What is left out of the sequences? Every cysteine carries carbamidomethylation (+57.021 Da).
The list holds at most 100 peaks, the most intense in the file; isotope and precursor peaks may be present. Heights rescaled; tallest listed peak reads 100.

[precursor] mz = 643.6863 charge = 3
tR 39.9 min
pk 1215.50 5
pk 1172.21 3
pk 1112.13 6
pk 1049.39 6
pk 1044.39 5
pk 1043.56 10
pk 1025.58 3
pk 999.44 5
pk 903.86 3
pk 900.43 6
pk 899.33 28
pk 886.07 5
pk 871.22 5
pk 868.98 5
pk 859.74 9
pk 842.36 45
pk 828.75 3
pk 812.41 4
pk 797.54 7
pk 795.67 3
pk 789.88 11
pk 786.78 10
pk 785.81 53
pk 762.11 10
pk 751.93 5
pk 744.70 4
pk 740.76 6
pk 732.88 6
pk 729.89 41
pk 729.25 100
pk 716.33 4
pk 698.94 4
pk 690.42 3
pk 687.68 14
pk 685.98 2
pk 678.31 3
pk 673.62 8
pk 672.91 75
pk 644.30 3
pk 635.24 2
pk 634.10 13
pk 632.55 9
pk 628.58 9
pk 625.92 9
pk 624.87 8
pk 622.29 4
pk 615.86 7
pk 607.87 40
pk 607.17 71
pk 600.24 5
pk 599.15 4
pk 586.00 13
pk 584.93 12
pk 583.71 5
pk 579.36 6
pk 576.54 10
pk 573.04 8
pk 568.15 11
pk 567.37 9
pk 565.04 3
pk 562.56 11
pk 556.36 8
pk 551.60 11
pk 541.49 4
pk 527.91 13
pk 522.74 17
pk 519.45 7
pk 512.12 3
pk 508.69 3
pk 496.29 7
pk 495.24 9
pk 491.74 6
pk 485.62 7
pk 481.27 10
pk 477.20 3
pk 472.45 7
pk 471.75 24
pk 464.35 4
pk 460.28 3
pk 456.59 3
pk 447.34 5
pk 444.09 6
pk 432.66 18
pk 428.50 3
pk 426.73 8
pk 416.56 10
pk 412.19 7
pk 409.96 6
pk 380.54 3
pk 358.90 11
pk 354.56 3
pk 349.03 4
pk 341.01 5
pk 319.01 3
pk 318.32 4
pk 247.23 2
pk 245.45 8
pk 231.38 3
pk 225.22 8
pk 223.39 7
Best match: MNLIIMGLPGAGKGTQAEK
Confidence: 99%
Modifications: none | Matched intensity: 43% | Organism: Trichococcus patagoniensis | Measured neutral mass: 1928.037 Da
Peak labels: 729.25 y15++, 672.91 y14++, 607.17 y13++, 785.81 y16++, 842.36 y17++, 899.33 y18++, 522.74 y11++, 584.93 b12++, 358.90 b3 or b6++, 568.15 b5-NH3, 1043.56 y11, 567.37 b5-H2O, 1044.39 y11 13C, 341.01 b3-H2O, 716.33 b6

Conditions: organism=Trichococcus patagoniensis. Conditions of this sample: strain: DSM 18806T; material: cells; treatment: growth at 30 °C; extract: French press lysate, in-gel tryptic digest; fraction: gel slice c. Cleaved with trypsin. Spectra were recorded on LTQ Orbitrap using CID fragmentation. Expect fragment mass errors of up to 0.5 m/z.